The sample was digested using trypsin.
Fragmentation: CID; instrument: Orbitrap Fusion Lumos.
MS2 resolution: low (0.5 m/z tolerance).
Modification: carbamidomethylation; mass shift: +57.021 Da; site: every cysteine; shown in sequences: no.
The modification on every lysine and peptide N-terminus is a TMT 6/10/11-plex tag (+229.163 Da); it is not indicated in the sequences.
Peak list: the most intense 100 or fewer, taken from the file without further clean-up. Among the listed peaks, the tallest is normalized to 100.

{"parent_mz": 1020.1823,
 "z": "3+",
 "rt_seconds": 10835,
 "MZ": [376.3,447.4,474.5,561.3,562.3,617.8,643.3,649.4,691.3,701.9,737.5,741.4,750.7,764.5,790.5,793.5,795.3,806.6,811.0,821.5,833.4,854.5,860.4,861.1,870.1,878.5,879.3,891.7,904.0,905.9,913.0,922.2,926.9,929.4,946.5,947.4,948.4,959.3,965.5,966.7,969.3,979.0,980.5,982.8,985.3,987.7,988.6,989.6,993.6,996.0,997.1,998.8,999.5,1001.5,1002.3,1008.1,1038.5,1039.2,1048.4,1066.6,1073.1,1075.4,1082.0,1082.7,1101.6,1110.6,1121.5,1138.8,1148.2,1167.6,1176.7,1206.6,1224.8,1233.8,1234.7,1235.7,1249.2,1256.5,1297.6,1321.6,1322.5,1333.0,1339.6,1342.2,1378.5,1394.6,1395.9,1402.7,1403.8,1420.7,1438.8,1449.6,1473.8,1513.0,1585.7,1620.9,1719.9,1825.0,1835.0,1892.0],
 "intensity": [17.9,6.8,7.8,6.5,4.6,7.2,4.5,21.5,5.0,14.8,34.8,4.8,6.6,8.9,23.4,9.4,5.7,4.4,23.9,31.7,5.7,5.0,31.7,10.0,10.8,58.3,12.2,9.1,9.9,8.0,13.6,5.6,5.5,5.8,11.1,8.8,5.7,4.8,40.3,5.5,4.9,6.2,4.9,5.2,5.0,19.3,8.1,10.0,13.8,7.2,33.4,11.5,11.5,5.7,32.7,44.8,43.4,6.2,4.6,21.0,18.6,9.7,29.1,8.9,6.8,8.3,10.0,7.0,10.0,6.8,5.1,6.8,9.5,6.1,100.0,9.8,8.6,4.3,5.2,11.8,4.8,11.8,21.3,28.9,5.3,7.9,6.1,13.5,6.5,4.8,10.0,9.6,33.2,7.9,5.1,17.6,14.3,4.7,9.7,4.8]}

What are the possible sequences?
#1 VYQAVTDDLPAAFVDGTTSGGDSDAK (confidence 99%)

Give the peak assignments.
y_1 = 376.3, y_2 = 447.4, y_4 = 649.4, y_5 = 764.5, y_6 = 821.5, y_7 = 878.5, y_8 = 965.5, y_9 = 1066.6, y_10 = 1167.6, y_12 = 1339.6, y_13 = 1438.8, y_14 = 1585.7, y_14++ = 793.5, y_17 = 1825.0, y_17++ = 913.0, b_4 = 691.3, b_5 = 790.5, b_6 = 891.7, b_8 = 1121.5, b_9 = 1234.7, b_11 = 1402.7, b_11++ = 701.9, b_12 = 1473.8, b_12++ = 737.5, b_13 = 1620.9, b_13++ = 811.0, b_14 = 1719.9, b_14++ = 860.4, b_15 = 1835.0, b_16 = 1892.0, b_16++ = 946.5, b_17++ = 997.1, b_21++ = 1148.2, b_23++ = 1249.2, b_25++ = 1342.2, y_12-H2O = 1321.6, y_13-H2O = 1420.7, y_17-H2O++ = 904.0, b_7-NH3 = 989.6, b_18-H2O++ = 1038.5, b_19-H2O++ = 1082.0, b_20-H2O++ = 1110.6, y_7 isotope = 879.3, b_9 isotope = 1235.7, y_12-H2O isotope = 1322.5, b_11 isotope = 1403.8